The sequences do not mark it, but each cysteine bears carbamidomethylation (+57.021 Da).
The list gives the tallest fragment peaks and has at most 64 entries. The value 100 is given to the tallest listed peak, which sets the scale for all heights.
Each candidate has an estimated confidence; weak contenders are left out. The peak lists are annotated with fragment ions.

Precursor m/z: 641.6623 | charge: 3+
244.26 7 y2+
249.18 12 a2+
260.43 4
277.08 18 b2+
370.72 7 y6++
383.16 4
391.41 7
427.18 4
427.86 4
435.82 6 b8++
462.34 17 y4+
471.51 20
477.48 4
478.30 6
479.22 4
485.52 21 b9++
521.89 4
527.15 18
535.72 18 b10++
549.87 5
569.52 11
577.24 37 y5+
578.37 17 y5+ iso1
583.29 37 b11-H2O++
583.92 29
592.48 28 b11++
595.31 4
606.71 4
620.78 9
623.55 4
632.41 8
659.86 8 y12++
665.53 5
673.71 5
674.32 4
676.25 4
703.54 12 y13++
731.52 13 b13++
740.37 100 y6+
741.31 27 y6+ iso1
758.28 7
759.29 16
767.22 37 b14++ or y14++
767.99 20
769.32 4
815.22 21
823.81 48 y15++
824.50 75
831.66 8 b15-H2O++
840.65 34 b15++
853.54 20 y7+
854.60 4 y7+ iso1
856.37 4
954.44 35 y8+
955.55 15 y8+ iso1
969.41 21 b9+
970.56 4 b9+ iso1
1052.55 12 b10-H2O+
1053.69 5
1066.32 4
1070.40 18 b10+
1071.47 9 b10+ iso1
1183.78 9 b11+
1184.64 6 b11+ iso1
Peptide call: YLIQSGHAVTIYDAM(ox)PK
Confidence in the match: 99%
Formula: C87H135N21O26S
Error: +2.2 ppm
Backbone bonds with an ion: 10 of 16
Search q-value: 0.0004
Observed mass: 1921.965 Da

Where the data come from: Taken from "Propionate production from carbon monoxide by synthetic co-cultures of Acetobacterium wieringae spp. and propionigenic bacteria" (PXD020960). The study covers Acetobacterium wieringae and Anaerotignum neopropionicum DSM 3847. Conditions of this sample: strain: Acetobacterium wieringae strain JM + Anaerotignum neopropionicum DSM 3847; material: cell pellet; treatment: carbon monoxide with 20 mM acetate; medium: basal medium with 1 mM formate, 0.1 g/L yeast extract, 20 mM acetate, CO/N2/CO2 (50:30:20) headspace; time: day 4; extract: SDS lysate, in-gel trypsin digest; fraction: gel slice 1. Proteolysis was carried out with trypsin. Note that the data were acquired on LTQ Orbitrap with CID fragmentation. The fragment scans are low resolution (about ±0.5 m/z).